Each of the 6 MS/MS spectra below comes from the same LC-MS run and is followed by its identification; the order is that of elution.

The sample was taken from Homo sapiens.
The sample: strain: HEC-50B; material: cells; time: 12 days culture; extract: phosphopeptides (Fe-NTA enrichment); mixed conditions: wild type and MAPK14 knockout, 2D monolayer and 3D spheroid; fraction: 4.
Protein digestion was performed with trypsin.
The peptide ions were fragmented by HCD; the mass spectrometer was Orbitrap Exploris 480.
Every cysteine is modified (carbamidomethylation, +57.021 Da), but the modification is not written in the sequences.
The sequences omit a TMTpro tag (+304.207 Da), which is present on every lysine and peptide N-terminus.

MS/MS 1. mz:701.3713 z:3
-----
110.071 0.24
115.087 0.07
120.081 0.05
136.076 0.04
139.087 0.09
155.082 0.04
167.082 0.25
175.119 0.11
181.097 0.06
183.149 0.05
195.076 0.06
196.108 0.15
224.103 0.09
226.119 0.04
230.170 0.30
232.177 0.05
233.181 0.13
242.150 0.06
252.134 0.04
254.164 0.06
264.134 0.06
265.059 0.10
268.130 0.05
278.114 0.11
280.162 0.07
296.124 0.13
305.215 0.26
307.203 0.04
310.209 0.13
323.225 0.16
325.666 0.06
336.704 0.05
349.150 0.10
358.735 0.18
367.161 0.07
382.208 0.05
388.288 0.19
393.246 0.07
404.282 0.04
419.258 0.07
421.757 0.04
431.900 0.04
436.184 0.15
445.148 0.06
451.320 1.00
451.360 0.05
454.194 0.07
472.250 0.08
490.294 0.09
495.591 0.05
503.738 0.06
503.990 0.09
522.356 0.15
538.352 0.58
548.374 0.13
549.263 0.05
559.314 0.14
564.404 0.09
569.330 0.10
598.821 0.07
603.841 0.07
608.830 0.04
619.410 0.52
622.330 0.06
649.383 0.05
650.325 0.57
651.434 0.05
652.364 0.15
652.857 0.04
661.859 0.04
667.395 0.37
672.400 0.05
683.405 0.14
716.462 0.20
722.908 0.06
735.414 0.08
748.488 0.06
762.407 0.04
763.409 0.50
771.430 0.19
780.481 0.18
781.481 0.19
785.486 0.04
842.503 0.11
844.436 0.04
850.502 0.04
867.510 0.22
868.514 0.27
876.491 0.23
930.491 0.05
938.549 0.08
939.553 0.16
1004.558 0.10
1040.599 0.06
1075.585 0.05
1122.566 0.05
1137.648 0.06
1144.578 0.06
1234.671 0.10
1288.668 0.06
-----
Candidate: NACILQASGS[Phospho]PPAK (95%)
Molecular formula: C75[13C]14H151N20[15N]4O29PS
Identified fragments: 451.320 (y1), 522.356 (y2), 619.410 (y3), 310.209 (y3^2), 716.462 (y4), 358.735 (y4^2), 419.258 (b1), 490.294 (b2), 650.325 (b3), 763.409 (b4), 876.491 (b5), 1004.558 (b6), 1075.585 (b7), 785.486 (y5-H3PO4), 393.246 (y5-H3PO4^2), 842.503 (y6-H3PO4), 421.757 (y6-H3PO4^2), 1288.668 (b10-H3PO4), 622.330 (a3), 735.414 (a4), 305.215 (intact tag)

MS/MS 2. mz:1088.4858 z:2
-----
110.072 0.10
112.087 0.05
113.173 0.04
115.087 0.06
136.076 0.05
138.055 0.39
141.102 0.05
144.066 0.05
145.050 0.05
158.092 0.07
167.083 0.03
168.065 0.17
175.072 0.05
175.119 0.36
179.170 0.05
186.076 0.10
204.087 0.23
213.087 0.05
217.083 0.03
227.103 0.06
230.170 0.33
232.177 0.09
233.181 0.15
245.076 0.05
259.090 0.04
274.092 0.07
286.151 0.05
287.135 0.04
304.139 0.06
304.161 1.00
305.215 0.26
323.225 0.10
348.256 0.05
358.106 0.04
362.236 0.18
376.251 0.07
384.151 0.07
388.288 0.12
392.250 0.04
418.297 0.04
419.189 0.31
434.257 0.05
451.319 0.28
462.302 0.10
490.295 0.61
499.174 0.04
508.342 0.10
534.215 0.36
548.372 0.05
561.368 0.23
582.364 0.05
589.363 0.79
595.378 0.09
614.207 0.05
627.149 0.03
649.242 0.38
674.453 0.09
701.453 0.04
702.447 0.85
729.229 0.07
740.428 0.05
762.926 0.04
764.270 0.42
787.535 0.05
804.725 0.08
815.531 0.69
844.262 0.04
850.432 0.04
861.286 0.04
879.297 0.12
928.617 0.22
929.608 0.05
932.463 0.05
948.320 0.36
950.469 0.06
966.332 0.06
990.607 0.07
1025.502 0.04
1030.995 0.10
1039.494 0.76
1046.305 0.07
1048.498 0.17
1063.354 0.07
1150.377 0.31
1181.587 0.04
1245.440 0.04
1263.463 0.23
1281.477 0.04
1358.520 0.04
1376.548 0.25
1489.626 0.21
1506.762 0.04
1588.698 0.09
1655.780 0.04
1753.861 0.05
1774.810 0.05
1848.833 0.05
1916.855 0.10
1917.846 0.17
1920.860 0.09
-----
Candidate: GQVIIISDS[Phospho]DDDDDER (95%)
Molecular formula: C79[13C]7H140N21[15N]2O40P
Identified fragments: 175.119 (y1), 304.161 (y2), 419.189 (y3), 534.215 (y4), 649.242 (y5), 764.270 (y6), 879.297 (y7), 1046.305 (y8), 362.236 (b1), 490.295 (b2), 589.363 (b3), 702.447 (b4), 815.531 (b5), 928.617 (b6), 158.092 (y1-NH3), 286.151 (y2-H2O), 287.135 (y2-NH3), 861.286 (y7-H2O), 948.320 (y8-H3PO4), 1063.354 (y9-H3PO4), 1150.377 (y10-H3PO4), 1263.463 (y11-H3PO4), 1376.548 (y12-H3PO4), 1489.626 (y13-H3PO4), 1588.698 (y14-H3PO4), 462.302 (a2), 561.368 (a3), 674.453 (a4), 787.535 (a5), 1039.494 (p-H3PO4^2), 217.083 (int(DE-CO)), 245.076 (int(DE)), 112.087 (Imm-R-NH3), 305.215 (intact tag)

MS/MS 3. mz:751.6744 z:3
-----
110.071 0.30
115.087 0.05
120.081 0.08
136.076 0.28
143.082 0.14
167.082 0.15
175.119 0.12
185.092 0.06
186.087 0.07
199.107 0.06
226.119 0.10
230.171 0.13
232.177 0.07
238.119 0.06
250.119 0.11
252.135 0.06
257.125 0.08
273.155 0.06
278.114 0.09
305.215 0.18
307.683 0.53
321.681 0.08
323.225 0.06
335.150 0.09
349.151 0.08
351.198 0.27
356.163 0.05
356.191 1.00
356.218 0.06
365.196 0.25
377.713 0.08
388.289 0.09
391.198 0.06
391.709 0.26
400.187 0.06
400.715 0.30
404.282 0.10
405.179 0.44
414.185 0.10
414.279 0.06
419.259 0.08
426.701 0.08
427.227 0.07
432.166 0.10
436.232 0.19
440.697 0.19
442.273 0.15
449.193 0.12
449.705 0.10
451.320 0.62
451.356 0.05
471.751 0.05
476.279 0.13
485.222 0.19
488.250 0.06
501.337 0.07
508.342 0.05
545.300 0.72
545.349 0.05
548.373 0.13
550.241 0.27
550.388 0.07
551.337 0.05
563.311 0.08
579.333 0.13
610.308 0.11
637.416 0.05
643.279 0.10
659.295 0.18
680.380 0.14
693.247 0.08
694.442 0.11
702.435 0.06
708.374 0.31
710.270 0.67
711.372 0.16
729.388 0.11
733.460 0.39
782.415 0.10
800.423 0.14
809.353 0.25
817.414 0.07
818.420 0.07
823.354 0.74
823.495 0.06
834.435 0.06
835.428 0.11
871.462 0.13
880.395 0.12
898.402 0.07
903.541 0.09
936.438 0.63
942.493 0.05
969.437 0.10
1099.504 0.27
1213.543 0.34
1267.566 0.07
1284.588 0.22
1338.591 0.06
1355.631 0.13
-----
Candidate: GGGS[Phospho]PSAAANYLLCTNCR (99%)
Molecular formula: C83[13C]7H147N26[15N]2O33PS2
Identified fragments: 175.119 (y1), 335.150 (y2), 449.193 (y3), 550.241 (y4), 710.270 (y5), 823.354 (y6), 936.438 (y7), 1099.504 (y8), 1213.543 (y9), 1284.588 (y10), 1355.631 (y11), 419.259 (b2), 476.279 (b3), 643.279 (b4), 898.402 (b7), 969.437 (b8), 432.166 (y3-NH3), 693.247 (y5-NH3), 1267.566 (y10-NH3), 1338.591 (y11-NH3), 545.300 (b4-H3PO4), 729.388 (b6-H3PO4), 809.353 (b6-H2O), 800.423 (b7-H3PO4), 880.395 (b7-H2O), 871.462 (b8-H3PO4), 942.493 (b9-H3PO4), 257.125 (int(AAN)), 349.151 (int(ANY)), 391.198 (int(NYL)), 136.076 (Imm-Y), 305.215 (intact tag)

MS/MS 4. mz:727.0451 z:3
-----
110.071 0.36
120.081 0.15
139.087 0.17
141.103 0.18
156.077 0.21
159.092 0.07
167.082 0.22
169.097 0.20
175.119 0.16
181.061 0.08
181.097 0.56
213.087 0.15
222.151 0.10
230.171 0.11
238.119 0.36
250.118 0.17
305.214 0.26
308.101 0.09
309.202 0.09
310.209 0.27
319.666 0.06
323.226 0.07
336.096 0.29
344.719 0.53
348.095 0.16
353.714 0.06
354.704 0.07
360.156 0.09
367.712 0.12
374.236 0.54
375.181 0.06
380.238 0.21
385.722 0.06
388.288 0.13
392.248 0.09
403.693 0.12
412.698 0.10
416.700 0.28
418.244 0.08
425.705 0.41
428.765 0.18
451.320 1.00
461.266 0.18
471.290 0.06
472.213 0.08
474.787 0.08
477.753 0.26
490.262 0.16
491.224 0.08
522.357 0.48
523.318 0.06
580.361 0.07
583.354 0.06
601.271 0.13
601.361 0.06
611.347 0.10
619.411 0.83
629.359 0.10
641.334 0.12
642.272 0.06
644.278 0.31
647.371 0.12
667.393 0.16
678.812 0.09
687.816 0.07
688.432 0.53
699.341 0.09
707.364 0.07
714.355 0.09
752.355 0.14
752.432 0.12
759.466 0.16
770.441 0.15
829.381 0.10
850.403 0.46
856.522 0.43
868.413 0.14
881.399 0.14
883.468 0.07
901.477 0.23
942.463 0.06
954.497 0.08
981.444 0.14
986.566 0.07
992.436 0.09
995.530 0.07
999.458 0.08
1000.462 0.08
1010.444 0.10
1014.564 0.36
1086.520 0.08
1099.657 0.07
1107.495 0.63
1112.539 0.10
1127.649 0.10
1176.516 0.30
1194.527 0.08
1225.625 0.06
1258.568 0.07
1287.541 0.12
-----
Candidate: S[Phospho]PPTTMLLPAS[Phospho]PAK (95%)
Molecular formula: C79[13C]14H159N17[15N]4O31P2S
Identified fragments: 451.320 (y1), 522.357 (y2), 619.411 (y3), 310.209 (y3^2), 954.497 (y6), 477.753 (y6^2), 472.213 (b1), 868.413 (b5), 999.458 (b6), 1112.539 (b7), 1225.625 (b8), 688.432 (y4-H3PO4), 344.719 (y4-H3PO4^2), 759.466 (y5-H3PO4), 380.238 (y5-H3PO4^2), 856.522 (y6-H3PO4), 428.765 (y6-H3PO4^2), 471.290 (b2-H3PO4), 770.441 (b5-H3PO4), 850.403 (b5-H2O), 901.477 (b6-H3PO4), 981.444 (b6-H2O), 1014.564 (b7-H3PO4), 1127.649 (b8-H3PO4), 336.096 (int(PAS[Phospho])), 641.334 (int(PPTTML)), 305.214 (intact tag), 1000.462 (b6 isotope)

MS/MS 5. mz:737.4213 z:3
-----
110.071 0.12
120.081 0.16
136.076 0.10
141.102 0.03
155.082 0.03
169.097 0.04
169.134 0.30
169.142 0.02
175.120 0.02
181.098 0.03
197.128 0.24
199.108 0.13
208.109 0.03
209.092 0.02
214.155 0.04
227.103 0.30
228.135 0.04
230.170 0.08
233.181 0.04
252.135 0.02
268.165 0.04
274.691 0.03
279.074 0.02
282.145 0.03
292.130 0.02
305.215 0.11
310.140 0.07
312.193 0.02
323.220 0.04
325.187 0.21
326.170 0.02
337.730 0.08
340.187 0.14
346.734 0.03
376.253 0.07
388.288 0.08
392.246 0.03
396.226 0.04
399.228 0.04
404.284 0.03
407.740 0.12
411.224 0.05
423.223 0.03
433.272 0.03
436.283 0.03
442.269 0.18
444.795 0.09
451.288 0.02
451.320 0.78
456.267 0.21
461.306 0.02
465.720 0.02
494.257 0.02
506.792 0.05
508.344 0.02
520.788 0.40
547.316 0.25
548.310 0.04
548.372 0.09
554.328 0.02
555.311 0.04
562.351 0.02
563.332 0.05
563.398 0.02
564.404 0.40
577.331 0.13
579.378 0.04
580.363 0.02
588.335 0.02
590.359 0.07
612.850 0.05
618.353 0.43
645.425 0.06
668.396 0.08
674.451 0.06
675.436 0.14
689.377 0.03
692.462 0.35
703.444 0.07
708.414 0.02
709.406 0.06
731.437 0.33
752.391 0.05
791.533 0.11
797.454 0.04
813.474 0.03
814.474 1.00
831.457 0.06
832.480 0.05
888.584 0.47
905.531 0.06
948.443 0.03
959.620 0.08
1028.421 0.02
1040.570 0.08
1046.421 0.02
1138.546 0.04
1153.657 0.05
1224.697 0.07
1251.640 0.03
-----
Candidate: AGNALT[Phospho]PELAPVQIK (99%)
Molecular formula: C84[13C]14H167N20[15N]4O30P
Identified fragments: 451.320 (y1), 564.404 (y2), 692.462 (y3), 346.734 (y3^2), 791.533 (y4), 888.584 (y5), 444.795 (y5^2), 959.620 (y6), 376.253 (b1), 433.272 (b2), 547.316 (b3), 618.353 (b4), 731.437 (b5), 1138.546 (b8), 1251.640 (b9), 674.451 (y3-H2O), 675.436 (y3-NH3), 436.283 (y5-NH3^2), 814.474 (b6-H3PO4), 1040.570 (b8-H3PO4), 1153.657 (b9-H3PO4), 1224.697 (b10-H3PO4), 590.359 (a4), 703.444 (a5), 141.102 (int(AP-CO)), 169.097 (int(AP)), 169.134 (int(PV-CO)), 197.128 (int(PV)), 199.108 (int(PE-CO)), 209.092 (int(PE-H2O)), 227.103 (int(PE)), 228.135 (int(VQ)), 268.165 (int(APV)), 279.074 (int(T[Phospho]P)), 325.187 (int(PVQ)), 340.187 (int(PEL)), 396.226 (int(APVQ)), 411.224 (int(PELA)), 305.215 (intact tag)

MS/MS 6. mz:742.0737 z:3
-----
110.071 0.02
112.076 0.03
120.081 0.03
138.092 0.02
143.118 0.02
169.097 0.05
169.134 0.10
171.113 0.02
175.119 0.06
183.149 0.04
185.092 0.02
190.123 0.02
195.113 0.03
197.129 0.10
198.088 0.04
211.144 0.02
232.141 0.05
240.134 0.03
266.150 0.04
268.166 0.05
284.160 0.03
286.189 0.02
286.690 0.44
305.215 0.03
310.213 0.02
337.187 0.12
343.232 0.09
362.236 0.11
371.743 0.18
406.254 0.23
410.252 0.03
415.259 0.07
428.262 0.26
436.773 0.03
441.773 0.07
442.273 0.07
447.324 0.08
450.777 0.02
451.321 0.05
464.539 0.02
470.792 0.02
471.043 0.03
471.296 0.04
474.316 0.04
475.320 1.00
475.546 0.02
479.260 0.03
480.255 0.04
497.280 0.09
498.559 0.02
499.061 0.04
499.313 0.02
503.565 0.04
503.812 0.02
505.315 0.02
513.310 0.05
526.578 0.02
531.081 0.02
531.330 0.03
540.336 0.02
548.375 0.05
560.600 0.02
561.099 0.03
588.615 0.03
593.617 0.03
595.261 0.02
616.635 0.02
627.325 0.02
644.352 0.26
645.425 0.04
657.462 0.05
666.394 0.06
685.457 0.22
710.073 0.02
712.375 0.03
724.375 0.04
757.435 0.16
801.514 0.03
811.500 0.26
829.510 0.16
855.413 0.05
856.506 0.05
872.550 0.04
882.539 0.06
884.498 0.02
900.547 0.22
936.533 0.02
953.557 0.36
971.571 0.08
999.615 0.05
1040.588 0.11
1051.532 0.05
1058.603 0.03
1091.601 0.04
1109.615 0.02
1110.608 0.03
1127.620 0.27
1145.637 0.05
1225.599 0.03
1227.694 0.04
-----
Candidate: GLPLGSAVSSPVLFS[Phospho]PVGR (99%)
Molecular formula: C92[13C]7H164N23[15N]2O30P
Identified fragments: 175.119 (y1), 232.141 (y2), 428.262 (y4), 595.261 (y5), 855.413 (y7), 1051.532 (y9), 1225.599 (y11), 362.236 (b1), 475.320 (b2), 685.457 (b4), 829.510 (b6), 900.547 (b7), 999.615 (b8), 410.252 (y4-H2O), 497.280 (y5-H3PO4), 644.352 (y6-H3PO4), 757.435 (y7-H3PO4), 856.506 (y8-H3PO4), 953.557 (y9-H3PO4), 1040.588 (y10-H3PO4), 1127.620 (y11-H3PO4), 811.500 (b6-H2O), 882.539 (b7-H2O), 447.324 (a2), 657.462 (a4), 801.514 (a6), 872.550 (a7), 143.118 (int(LG-CO)), 169.134 (int(PV-CO)), 171.113 (int(LG)), 183.149 (int(LP-CO)), 185.092 (int(SP)), 197.129 (int(PV)), 211.144 (int(LP)), 266.150 (int(SPV-H2O)), 268.166 (int(PLG)), 284.160 (int(SPV)), 310.213 (int(PVL)), 120.081 (Imm-F), 305.215 (intact tag)